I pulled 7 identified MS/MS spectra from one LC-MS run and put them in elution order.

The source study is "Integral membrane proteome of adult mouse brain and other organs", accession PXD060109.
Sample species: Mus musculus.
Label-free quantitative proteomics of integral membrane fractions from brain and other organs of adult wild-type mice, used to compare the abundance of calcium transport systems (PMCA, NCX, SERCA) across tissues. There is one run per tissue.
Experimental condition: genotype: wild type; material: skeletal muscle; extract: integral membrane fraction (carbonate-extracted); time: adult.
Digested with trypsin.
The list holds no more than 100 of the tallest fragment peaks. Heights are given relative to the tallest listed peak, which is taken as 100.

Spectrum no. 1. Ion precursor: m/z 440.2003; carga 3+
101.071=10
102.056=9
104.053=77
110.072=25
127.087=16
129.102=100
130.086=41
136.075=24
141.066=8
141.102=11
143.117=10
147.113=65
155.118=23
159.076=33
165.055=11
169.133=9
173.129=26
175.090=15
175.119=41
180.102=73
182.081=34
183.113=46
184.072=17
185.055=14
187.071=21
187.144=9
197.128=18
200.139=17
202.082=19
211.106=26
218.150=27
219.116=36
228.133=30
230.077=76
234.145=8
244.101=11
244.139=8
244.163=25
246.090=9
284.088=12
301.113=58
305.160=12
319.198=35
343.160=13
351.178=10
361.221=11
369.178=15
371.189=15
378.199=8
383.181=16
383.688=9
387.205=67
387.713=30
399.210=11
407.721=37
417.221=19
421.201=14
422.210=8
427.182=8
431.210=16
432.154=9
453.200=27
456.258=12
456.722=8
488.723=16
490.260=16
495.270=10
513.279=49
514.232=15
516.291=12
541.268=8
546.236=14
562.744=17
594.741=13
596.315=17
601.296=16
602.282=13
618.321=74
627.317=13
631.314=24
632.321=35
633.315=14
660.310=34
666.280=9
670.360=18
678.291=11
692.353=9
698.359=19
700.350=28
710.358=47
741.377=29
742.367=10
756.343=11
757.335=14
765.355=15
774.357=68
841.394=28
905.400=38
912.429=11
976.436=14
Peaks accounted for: {"147.113": "y1 +K", "218.150": "y2 +A", "319.198": "y3 +T", "456.258": "y4 +H", "513.279": "y5 +G", "660.310": "y6 +M(ox)", "774.357": "y7 +N", "905.400": "y8 +M", "453.200": "y8^2", "976.436": "y9 +A", "488.723": "y9^2", "546.236": "y10^2 +D", "228.133": "b2 +IN", "343.160": "b3 +D", "129.102": "y1-H2O", "130.086": "y1-NH3", "495.270": "y5-H2O", "596.315": "y6-CH4SO", "710.358": "y7-CH4SO", "756.343": "y7-H2O", "757.335": "y7-NH3", "841.394": "y8-CH4SO", "421.201": "y8-CH4SO^2", "456.722": "y9-CH4SO^2", "514.232": "y10-CH4SO^2", "594.741": "y11-NH3^2", "211.106": "b2-NH3", "200.139": "a2", "301.113": "internal NDA", "432.154": "internal NDAM", "104.053": "imm M", "110.072": "imm H"}
Potential peptides:
1. INDAMNM(ox)GHTAK [high]

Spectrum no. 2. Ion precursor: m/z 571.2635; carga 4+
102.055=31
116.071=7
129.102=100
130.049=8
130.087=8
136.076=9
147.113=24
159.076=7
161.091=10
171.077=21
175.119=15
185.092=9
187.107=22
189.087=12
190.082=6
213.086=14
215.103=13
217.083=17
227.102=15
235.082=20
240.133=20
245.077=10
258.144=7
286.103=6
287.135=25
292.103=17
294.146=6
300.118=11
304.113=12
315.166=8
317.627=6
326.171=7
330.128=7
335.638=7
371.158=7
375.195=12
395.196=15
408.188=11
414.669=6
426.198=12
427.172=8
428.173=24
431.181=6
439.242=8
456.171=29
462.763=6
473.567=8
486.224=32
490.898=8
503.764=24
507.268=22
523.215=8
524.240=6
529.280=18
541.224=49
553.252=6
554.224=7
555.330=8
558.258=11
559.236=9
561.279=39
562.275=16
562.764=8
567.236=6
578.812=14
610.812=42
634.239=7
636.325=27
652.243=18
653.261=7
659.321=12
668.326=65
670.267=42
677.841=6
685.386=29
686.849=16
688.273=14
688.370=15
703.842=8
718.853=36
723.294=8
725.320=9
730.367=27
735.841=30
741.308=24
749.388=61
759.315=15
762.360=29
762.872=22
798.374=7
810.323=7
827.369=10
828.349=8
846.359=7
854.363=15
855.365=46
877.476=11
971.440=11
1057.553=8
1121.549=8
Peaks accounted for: {"147.113": "y1 +K", "294.146": "y2 +M(ox)", "395.196": "y3 +T", "524.240": "y4 +E", "749.388": "y6 +PK", "375.195": "y6^2", "877.476": "y7 +K", "439.242": "y7^2", "503.764": "y8^2 +E", "1121.549": "y9 +D", "561.279": "y9^2", "610.812": "y10^2 +V", "668.326": "y11^2 +D", "718.853": "y12^2 +T", "762.360": "y13^2 +S", "315.166": "b3 +EGK", "559.236": "b5 +ED", "688.273": "b6 +E", "759.315": "b7 +A", "846.359": "b8 +S", "129.102": "y1-H2O", "130.087": "y1-NH3", "685.386": "y6-CH4SO", "1057.553": "y9-CH4SO", "529.280": "y9-CH4SO^2", "578.812": "y10-CH4SO^2", "636.325": "y11-CH4SO^2", "659.321": "y11-H2O^2", "686.849": "y12-CH4SO^2", "730.367": "y13-CH4SO^2", "426.198": "b4-H2O", "541.224": "b5-H2O", "670.267": "b6-H2O", "335.638": "b6-H2O^2", "741.308": "b7-H2O", "371.158": "b7-H2O^2", "828.349": "b8-H2O", "414.669": "b8-H2O^2", "102.055": "a1", "159.076": "a2", "286.103": "internal STD-H2O", "304.113": "internal STD", "330.128": "internal DVD"}
Potential peptides:
1. EGKEDEASTDVDEKPKETM(ox)K [high]

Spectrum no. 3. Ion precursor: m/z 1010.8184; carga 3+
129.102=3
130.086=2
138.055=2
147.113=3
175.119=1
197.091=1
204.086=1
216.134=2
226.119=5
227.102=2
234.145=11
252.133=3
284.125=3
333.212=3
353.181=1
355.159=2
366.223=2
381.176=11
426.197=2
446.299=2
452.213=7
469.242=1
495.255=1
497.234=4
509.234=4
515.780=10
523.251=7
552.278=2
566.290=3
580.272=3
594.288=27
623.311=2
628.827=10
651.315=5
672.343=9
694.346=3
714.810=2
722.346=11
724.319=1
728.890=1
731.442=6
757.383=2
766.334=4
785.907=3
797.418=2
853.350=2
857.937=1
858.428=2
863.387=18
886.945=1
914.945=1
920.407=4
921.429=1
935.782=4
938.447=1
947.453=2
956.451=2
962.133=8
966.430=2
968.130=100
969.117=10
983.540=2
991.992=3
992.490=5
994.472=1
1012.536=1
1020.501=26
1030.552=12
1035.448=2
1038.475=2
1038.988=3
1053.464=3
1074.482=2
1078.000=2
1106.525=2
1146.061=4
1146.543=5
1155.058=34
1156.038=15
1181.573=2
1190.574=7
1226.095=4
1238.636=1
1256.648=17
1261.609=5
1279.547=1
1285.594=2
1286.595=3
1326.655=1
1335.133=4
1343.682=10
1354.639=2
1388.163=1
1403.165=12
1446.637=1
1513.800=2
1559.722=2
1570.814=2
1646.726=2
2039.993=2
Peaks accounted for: {"147.113": "y1 +K", "234.145": "y2 +S", "333.212": "y3 +V", "446.299": "y4 +L", "731.442": "y6 +RE", "366.223": "y6^2", "1030.552": "y9 +PSD", "515.780": "y9^2", "1256.648": "y11 +PE", "628.827": "y11^2", "1343.682": "y12 +S", "672.343": "y12^2", "728.890": "y13^2 +L", "1513.800": "y14 +G", "1570.814": "y15 +G", "785.907": "y15^2", "857.937": "y17^2 +GS", "914.945": "y19^2 +GG", "991.992": "y21^2 +PG", "2039.993": "y22 +G", "1020.501": "y22^2", "1106.525": "y24^2 +GD", "1155.058": "y25^2 +P", "1190.574": "y26^2 +A", "1226.095": "y27^2 +A", "1261.609": "y28^2 +A", "1354.639": "y30^2 +GE", "1403.165": "y31^2 +P", "935.782": "y31^3", "968.130": "y32^3 +P", "226.119": "b3 +GAP", "509.234": "b6 +PGE", "580.272": "b7 +A", "651.315": "b8 +A", "722.346": "b9 +A", "129.102": "y1-H2O", "130.086": "y1-NH3", "216.134": "y2-H2O", "1012.536": "y9-H2O", "1238.636": "y11-H2O", "1326.655": "y12-NH3", "1146.061": "y25-H2O^2", "1146.543": "y25-NH3^2", "1181.573": "y26-H2O^2", "552.278": "a7", "623.311": "a8", "227.102": "internal PE", "252.133": "internal PPG", "284.125": "internal PGE", "355.159": "internal PGEA", "381.176": "internal PPGE", "426.197": "internal PGEAA", "452.213": "internal PPGEA", "497.234": "internal PGEAAA", "523.251": "internal PPGEAA", "992.490": "y21^2 13C"}
Potential peptides:
1. GAPPGEAAAPGDGPGGGGSGGLSPEPSDRELVSK [high]

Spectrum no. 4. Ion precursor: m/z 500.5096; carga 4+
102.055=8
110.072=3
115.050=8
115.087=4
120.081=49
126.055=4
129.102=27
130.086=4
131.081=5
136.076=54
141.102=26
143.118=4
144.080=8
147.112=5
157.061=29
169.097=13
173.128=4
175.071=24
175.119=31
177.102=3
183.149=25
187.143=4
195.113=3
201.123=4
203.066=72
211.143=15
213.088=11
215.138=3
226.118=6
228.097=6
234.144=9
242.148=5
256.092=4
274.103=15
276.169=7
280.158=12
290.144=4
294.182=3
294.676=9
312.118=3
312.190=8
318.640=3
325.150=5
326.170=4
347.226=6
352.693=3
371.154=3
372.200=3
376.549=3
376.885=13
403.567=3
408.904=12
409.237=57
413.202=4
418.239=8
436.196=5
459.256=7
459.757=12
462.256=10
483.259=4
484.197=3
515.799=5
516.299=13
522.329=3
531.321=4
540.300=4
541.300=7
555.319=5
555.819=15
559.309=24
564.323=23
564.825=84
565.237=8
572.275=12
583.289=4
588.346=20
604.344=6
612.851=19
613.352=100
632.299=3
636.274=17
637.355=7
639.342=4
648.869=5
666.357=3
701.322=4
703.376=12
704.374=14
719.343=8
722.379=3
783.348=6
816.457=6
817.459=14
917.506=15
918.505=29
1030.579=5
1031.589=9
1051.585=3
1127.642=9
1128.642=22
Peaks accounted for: {"147.112": "y1 +K", "234.144": "y2 +S", "347.226": "y3 +L", "462.256": "y4 +D", "559.309": "y5 +P", "280.158": "y5^2", "722.379": "y6 +Y", "276.169": "b2 +FK", "666.357": "b5 +LNY", "639.342": "b10^2", "129.102": "y1-H2O", "130.086": "y1-NH3", "541.300": "y5-H2O", "704.374": "y6-H2O", "102.055": "imm E", "120.081": "imm F", "136.076": "imm Y"}
Potential peptides:
1. FKLNYKPQEEYPDLSK [high]

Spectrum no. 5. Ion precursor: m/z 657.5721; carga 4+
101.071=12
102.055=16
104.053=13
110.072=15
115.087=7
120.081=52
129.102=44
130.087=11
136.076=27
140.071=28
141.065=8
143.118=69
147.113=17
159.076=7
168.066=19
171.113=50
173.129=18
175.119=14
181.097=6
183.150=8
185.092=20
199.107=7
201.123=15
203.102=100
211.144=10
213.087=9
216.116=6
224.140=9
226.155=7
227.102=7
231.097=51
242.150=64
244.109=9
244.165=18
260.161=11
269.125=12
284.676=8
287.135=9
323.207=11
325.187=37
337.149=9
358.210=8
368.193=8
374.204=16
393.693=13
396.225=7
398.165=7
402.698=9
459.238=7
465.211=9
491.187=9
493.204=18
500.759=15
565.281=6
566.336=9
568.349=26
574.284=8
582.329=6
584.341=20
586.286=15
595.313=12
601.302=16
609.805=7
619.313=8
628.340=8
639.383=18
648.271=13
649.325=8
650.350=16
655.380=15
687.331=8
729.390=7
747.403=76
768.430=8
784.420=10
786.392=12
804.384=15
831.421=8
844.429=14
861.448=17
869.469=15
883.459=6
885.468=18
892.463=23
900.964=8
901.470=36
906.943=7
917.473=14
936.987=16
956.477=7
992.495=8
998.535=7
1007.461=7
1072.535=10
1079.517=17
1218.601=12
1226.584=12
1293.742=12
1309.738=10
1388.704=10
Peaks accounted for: {"147.113": "y1 +K", "650.350": "y5", "747.403": "y6 +P", "374.204": "y6^2", "861.448": "y7 +N", "992.495": "y8 +M", "1079.517": "y9 +S", "1226.584": "y10 +F", "231.097": "b2 +TE", "129.102": "y1-H2O", "130.087": "y1-NH3", "729.390": "y6-H2O", "213.087": "b2-H2O", "398.165": "b5-H2O", "203.102": "a2", "287.135": "internal GGAT", "323.207": "internal PPK", "101.071": "imm Q", "102.055": "imm E", "104.053": "imm M", "120.081": "imm F", "136.076": "imm Y"}
Potential peptides:
1. TEGGATVTVKDDQVFSMNPPKYDK [fairly high]

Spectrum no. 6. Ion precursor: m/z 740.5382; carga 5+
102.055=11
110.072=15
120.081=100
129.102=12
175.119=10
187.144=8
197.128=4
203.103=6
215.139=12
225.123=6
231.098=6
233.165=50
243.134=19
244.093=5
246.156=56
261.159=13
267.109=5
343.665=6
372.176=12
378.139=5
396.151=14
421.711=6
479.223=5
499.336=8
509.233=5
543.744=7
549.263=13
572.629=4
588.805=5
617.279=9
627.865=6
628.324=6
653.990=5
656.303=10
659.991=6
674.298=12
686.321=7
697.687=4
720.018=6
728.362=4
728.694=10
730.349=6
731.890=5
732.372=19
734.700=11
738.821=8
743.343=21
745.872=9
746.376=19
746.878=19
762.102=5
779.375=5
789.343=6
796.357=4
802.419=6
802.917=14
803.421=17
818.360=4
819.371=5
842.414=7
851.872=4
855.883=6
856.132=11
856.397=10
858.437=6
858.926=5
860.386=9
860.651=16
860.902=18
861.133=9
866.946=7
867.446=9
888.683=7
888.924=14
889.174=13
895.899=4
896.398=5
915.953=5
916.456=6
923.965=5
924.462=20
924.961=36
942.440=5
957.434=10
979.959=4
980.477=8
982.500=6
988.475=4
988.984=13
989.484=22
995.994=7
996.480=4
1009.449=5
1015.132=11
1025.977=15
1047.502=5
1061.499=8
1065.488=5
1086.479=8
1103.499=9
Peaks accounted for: {"175.119": "y1 +R", "246.156": "y2 +A", "549.263": "y5 +STD", "686.321": "y6 +H", "343.665": "y6^2", "743.343": "y7 +G", "372.176": "y7^2", "842.414": "y8 +V", "421.711": "y8^2", "957.434": "y9 +D", "479.223": "y9^2", "1086.479": "y10 +E", "543.744": "y10^2", "617.279": "y11^2 +F", "674.298": "y12^2 +N", "738.821": "y13^2 +E", "789.343": "y14^2 +T", "1015.132": "y29^3", "261.159": "b2 +FL", "656.303": "b5 +EEH", "1025.977": "b19^2", "1061.499": "b20^2 +A", "1103.499": "b21-NH3^2", "233.165": "a2", "203.103": "internal TE-CO", "215.139": "internal LE-CO", "225.123": "internal LE-H2O", "231.098": "internal TE", "243.134": "internal LE", "244.093": "internal EN", "267.109": "internal EH", "378.139": "internal EEH-H2O", "396.151": "internal EEH", "509.233": "internal LEEH", "102.055": "imm E", "110.072": "imm H", "120.081": "imm F"}
Potential peptides:
1. FLEEHPGGEEVLREQAGGDATENFEDVGHSTDAR [fairly high]

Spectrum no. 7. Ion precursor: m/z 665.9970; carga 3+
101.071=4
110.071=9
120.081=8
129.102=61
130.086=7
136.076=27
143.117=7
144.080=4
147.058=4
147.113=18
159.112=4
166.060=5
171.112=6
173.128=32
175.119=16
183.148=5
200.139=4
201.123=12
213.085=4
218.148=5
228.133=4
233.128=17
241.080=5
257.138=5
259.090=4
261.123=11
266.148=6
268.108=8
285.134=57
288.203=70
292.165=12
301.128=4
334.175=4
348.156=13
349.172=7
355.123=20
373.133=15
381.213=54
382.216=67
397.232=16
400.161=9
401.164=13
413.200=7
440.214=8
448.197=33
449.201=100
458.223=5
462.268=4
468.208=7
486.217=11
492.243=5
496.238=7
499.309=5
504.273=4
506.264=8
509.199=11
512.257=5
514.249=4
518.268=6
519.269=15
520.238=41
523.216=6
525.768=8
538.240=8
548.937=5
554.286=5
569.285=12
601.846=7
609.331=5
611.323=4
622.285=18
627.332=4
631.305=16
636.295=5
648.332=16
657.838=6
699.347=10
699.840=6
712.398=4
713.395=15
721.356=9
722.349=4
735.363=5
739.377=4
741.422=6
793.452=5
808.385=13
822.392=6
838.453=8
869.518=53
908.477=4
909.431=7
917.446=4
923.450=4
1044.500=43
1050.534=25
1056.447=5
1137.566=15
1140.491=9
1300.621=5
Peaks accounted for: {"175.119": "y1 +R", "512.257": "y4 +HAE", "611.323": "y5 +V", "739.377": "y6 +Q", "838.453": "y7 +V", "1050.534": "y9 +PD", "525.768": "y9^2", "1137.566": "y10 +S", "569.285": "y10^2", "1300.621": "y11 +Y", "699.347": "y12^2 +P", "259.090": "b2 +EE", "373.133": "b3 +N", "486.217": "b4 +L", "722.349": "y6-NH3", "241.080": "b2-H2O", "355.123": "b3-H2O", "468.208": "b4-H2O", "458.223": "a4", "101.071": "imm Q", "110.071": "imm H", "136.076": "imm Y"}
Potential peptides:
1. EENLIPYSPDVQVHAER [high]